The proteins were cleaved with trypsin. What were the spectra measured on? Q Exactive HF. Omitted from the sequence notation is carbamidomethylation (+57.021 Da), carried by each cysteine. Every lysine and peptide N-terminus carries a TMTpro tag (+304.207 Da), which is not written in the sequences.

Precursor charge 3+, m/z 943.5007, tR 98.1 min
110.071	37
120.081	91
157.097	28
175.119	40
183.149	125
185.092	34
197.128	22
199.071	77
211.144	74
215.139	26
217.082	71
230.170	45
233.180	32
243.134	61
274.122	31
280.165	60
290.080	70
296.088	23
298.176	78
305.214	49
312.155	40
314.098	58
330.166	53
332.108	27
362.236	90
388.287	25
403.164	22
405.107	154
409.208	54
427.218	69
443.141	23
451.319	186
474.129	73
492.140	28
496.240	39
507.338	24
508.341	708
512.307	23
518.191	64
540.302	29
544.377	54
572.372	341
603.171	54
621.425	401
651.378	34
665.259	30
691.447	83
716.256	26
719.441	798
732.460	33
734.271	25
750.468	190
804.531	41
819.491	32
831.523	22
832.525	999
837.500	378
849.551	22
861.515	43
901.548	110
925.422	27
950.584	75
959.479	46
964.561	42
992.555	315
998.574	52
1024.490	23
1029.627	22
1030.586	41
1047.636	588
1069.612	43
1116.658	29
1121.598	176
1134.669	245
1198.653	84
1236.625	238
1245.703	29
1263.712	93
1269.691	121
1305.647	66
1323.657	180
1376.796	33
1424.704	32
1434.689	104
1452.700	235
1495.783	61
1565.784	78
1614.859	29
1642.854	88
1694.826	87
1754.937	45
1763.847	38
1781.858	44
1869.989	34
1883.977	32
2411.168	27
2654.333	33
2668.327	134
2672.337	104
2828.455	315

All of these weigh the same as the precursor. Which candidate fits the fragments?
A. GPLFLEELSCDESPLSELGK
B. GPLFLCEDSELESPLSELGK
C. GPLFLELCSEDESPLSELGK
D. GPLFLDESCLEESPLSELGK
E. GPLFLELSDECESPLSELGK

B, namely GPLFLCEDSELESPLSELGK.

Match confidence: 99%
Fragment assignments: 120.081 (immonium F) | 157.097 (internal-SP-CO) | 183.149 (internal-PL-CO) | 185.092 (internal-SP) | 199.071 (internal-SE-H2O) | 211.144 (internal-PL) | 215.139 (internal-EL-CO) | 217.082 (internal-SE) | 243.134 (internal-EL) | 274.122 (internal-LC) | 280.165 (internal-SPL-H2O) | 290.080 (internal-CE) | 298.176 (internal-SPL) | 305.214 (cleaved tag) | 312.155 (internal-SEL-H2O) | 314.098 (internal-EDS-H2O) | 330.166 (internal-SEL) | 332.108 (internal-EDS) | 362.236 (b1) | 403.164 (internal-LCE) | 405.107 (internal-CED) | 427.218 (internal-LESP) | 451.319 (y1) | 492.140 (internal-CEDS) | 508.341 (y2) | 518.191 (internal-LCED) | 540.302 (internal-PLSEL) | 544.377 (a3) | 572.372 (b3) | 621.425 (y3) | 691.447 (a4) | 719.441 (b4) | 732.460 (y4-H2O) | 750.468 (y4) | 804.531 (a5) | 819.491 (y5-H2O) | 832.525 (b5) | 837.500 (y5) | 950.584 (y6) | 964.561 (a6) | 992.555 (b6) | 1029.627 (y7-H2O) | 1047.636 (y7) | 1116.658 (y8-H2O) | 1121.598 (b7) | 1134.669 (y8) | 1236.625 (b8) | 1245.703 (y9-H2O) | 1263.712 (y9) | 1305.647 (b9-H2O) | 1323.657 (b9) | 1376.796 (y10) | 1424.704 (a10) | 1434.689 (b10-H2O) | 1452.700 (b10) | 1565.784 (b11) | 1694.826 (b12) | 1763.847 (b13-H2O) | 1781.858 (b13)